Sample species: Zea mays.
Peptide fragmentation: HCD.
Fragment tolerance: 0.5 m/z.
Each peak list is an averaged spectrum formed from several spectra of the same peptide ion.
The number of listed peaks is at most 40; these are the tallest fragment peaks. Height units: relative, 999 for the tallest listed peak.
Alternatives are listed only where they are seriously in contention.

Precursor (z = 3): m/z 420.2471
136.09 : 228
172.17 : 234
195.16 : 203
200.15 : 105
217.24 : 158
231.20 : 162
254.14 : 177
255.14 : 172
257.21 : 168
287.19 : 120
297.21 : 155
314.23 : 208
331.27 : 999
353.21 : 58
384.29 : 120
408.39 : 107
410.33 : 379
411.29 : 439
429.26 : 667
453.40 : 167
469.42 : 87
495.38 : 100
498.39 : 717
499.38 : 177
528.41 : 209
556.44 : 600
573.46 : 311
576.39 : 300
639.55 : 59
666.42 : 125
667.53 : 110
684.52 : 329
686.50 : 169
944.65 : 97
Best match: SVKAGLQFPVGR
Conf.: highly likely, 90%
Lower-ranked matches: none
Calculated monoisotopic mass: 1257.7194 Da; Intensity explained: 41%; Bond coverage: 4 of 11; Protein match: Histone H2A (P40280); Residues: 32-43; Organism: Zea mays; Stretches of unproven order: S1-K3, A4-L6, F8-P9, V10-R12
Matched peaks:
* 287.19 = a3
* 297.21 = b3-H2O
* 314.23 = y3-NH3
* 331.27 = y3
* 410.33 = y4-H2O
* 411.29 = y4-NH3
* 556.44 = b6
* 666.42 = b7-H2O
* 684.52 = b7
* 944.65 = y9